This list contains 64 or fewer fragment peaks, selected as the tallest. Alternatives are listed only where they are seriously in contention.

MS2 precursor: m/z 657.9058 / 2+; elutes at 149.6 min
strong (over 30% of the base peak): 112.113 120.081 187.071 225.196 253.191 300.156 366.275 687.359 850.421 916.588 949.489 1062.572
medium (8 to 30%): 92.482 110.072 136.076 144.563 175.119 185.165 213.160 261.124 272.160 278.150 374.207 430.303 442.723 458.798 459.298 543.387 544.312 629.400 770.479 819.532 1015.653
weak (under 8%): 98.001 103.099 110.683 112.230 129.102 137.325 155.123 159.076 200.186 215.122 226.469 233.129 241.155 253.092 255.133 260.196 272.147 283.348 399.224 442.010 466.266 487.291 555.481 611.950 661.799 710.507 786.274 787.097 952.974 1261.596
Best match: DAIVPYLLGLLK
Reliability: 99%
Close rivals: none close
Modifications: none
Protein: Phosphatidylinositol 4-kinase alpha (pi4kaa, A0A8P4G267)
Taxon: Dicentrarchus labrax
Observed mass: 1313.797 Da
Order taken from the database: D1-A2, Y6-L7, G9-L10, L11-K12
Assigned peaks:
y2	260.196
y4	430.303
y5	543.387
y7	819.532
y8	916.588
y8++	458.798
y9	1015.653
b2	187.071
b3	300.156
b4	399.224
y1-H2O	129.102
a2	159.076
a3	272.160
PYL internal	374.207
PYLL internal	487.291
PYLLG internal	544.312
imm. Y	136.076

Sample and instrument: The origin of the sample is Dicentrarchus labrax. Experimental condition: material: liver; time: 85 days of feeding. The digestion used trypsin. Instrument: Q Exactive.